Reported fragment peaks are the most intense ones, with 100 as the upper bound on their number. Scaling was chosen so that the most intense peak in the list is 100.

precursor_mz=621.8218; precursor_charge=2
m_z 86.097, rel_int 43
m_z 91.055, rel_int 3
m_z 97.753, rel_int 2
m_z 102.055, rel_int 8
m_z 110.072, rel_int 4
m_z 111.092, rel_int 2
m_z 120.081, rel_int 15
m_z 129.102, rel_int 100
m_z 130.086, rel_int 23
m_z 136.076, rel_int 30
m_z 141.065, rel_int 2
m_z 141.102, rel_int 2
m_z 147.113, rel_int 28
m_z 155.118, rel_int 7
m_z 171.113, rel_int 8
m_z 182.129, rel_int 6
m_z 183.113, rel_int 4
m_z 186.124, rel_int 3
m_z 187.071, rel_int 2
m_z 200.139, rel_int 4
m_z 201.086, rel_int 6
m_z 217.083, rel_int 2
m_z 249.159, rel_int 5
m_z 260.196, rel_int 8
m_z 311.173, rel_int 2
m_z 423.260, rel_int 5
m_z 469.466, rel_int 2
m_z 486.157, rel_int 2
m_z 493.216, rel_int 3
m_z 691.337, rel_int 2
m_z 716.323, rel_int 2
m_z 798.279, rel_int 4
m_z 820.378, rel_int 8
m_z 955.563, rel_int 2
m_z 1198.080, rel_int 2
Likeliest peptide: KASEGFAEYIK
Match probability: 99%
Formula: C57H87N13O18
Calculated mass: 1241.6292 Da
Neutral mass: 1241.629 Da
Order taken from the database: K1-A2, S3-A7
Marked peaks: [(86.10, "immonium L/I"), (102.06, "immonium E"), (120.08, "immonium F"), (129.10, "y1-H2O"), (130.09, "y1-NH3"), (136.08, "immonium Y"), (147.11, "y1"), (182.13, "b2-H2O"), (183.11, "b2-NH3"), (187.07, "int. EG"), (200.14, "b2"), (201.09, "int. AE"), (217.08, "int. SE"), (260.20, "y2"), (423.26, "y3"), (691.34, "b7"), (820.38, "b8")]

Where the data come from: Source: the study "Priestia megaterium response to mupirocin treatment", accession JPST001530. The sample analysed here came from Priestia megaterium NBRC 15308 = ATCC 14581. Conditions of this sample: strain: NBRC 15308 (ATCC 14581). Protein cleavage by trypsin. The data come from Q Exactive.